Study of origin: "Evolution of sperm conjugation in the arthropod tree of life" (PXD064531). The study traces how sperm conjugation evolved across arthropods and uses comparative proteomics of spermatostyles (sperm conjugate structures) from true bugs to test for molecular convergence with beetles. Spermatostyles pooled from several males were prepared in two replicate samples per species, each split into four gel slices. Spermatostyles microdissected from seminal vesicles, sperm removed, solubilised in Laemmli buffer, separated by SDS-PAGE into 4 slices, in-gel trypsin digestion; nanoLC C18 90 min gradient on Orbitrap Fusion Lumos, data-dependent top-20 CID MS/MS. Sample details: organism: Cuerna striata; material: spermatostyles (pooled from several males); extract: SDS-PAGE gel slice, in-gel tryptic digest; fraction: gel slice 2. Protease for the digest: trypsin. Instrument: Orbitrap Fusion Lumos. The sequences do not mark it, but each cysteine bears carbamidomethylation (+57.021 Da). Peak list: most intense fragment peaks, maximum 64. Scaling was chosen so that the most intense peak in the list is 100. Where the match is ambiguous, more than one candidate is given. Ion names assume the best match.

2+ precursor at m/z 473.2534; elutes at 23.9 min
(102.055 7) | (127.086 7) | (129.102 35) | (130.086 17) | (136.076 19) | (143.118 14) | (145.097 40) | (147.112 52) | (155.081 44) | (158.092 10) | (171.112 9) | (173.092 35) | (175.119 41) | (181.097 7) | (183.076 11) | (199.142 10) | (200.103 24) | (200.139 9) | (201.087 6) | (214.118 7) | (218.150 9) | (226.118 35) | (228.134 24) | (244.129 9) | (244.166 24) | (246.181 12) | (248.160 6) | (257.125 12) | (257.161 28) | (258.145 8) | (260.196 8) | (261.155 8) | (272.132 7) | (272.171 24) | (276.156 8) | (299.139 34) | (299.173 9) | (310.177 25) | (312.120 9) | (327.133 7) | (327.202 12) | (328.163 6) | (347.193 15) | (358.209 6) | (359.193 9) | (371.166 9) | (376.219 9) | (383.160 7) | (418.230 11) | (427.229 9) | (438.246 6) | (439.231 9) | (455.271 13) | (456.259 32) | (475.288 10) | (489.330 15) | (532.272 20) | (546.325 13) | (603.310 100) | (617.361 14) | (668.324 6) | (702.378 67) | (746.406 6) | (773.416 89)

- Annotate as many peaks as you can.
  immonium E 102.055 | y1-18 129.102 | y1-17 130.086 | internal AV-28 143.118 | a2 145.097 | y1 147.112 | b2-18 155.081 | internal AV 171.112 | b2 173.092 | internal AE-18 183.076 | internal AE 201.087 | b3-18 226.118 | b3 244.129 | internal ANA 257.125 | y2-18 258.145 | y2 276.156 | internal ANAA 328.163 | y3 347.193 | y4 418.230 | y5 532.272 | y6 603.310 | y7 702.378 | y8 773.416

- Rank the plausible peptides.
  ATAVANAAEK
Est. probability: 0.99

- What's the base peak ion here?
  m/z 603.310: y6, the last 6 residues (ANAAEK), charge 1+.

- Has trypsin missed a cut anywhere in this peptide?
  Zero missed sites.

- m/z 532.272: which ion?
  m/z 532.272: y5, the last 5 residues (NAAEK), charge 1+.

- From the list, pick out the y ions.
  y1, y2, y3, y4, y5, y6, y7 and y8.